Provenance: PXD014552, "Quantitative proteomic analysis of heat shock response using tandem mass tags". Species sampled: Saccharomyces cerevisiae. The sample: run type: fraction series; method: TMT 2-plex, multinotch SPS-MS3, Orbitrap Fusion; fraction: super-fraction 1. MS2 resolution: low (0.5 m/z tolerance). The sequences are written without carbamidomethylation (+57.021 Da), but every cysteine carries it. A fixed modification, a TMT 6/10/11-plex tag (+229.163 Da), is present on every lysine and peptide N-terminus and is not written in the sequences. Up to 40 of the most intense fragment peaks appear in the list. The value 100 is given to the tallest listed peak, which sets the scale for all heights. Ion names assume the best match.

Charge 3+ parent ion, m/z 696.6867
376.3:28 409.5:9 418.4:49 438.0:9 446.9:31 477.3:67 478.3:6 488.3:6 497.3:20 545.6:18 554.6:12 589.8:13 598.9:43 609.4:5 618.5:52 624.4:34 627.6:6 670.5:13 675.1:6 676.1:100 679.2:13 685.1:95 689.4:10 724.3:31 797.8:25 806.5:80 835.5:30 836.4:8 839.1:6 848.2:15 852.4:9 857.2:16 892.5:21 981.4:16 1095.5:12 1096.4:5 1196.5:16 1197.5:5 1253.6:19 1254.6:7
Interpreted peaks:
376.3  y1
477.3  y2
624.4  y3
835.5  y5
418.4  y5++
892.5  y6
446.9  y6++
497.3  y7++
554.6  y8++
689.4  b4
852.4  b5
981.4  b6
1095.5  b7
1196.5  b8
598.9  b8++
1253.6  b9
627.6  b9++
676.1  b10++
806.5  b12++
857.2  b13++
488.3  y7-H2O++
589.8  b8-H2O++
618.5  b9-H2O++ or y9++
478.3  y2 isotope
836.4  y5 isotope
1096.4  b7 isotope
1197.5  b8 isotope
1254.6  b9 isotope
Likeliest peptide: GCIEYENTGPNFTK (0.99)
Formula: C86[13C]8H144N20[15N]2O29S; Error: -0.8 ppm; Measured neutral mass: 2087.038 Da